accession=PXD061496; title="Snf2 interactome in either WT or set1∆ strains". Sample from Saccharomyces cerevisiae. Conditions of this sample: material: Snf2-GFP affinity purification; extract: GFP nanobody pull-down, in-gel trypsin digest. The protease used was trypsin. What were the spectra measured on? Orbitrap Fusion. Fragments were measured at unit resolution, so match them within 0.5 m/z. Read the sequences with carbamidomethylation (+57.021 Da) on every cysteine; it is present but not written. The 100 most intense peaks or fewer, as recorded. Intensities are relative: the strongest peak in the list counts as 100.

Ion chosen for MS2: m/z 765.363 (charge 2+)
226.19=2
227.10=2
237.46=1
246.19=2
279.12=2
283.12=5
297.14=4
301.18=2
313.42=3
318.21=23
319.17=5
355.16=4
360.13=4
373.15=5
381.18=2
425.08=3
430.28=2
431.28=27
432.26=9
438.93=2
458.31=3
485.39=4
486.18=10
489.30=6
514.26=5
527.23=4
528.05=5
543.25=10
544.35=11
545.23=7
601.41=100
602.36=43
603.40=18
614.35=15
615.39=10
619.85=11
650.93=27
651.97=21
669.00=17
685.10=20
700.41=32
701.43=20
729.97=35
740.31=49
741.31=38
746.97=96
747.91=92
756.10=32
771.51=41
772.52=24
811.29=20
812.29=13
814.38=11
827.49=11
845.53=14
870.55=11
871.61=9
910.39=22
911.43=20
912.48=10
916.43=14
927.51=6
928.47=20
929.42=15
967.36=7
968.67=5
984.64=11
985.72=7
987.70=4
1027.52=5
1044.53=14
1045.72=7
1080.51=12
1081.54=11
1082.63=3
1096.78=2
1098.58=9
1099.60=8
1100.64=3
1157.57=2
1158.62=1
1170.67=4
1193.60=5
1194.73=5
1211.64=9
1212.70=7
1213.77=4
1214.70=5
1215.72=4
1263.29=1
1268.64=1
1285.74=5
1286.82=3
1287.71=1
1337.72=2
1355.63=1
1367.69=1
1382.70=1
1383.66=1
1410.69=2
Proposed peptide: (fo)-ESQIGAAELNENAR 25%; alternatively ES(fo)QIGAAELNENAR 10%
Measured neutral mass: 1528.711 Da
Labelled peaks (first sequence): 756.10 (parent-H2O++), 910.39 (b9-NH3), 614.35 (b6), 845.53 (y7), 1044.53 (y10), 916.43 (y8), 814.38 (b8), 827.49 (y7-H2O), 486.18 (b4), 543.25 (b5), 1045.72 (y10 isotope), 489.30 (y4), 927.51 (b9), 373.15 (b3), 1285.74 (y12), 1027.52 (y10-NH3), 1170.67 (b11), 987.70 (y9), 355.16 (b3-H2O), 360.13 (y3), 458.31 (a4), 1286.82 (y12 isotope), 1337.72 (b13-H2O), 246.19 (y2)